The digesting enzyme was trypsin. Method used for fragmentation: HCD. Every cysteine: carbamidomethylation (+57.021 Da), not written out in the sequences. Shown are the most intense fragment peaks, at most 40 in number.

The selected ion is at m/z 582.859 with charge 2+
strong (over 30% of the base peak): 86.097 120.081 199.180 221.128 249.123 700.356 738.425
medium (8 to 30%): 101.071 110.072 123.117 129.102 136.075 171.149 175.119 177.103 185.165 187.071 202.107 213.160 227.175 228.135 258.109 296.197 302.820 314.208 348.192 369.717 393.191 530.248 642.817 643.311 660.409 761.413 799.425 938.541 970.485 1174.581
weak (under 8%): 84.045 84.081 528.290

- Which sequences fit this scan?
  LLSLPIQQPR
Match probability: 99%
Close rivals: none

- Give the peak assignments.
  738.425 y(6)
86.097 immonium L/I
199.180 a(2)
296.197 b(3)-H2O
227.175 b(2)
938.541 y(8)
314.208 b(3)
175.119 y(1)
101.071 immonium Q
369.717 y(6)++
84.045 immonium Q-NH3
528.290 y(4)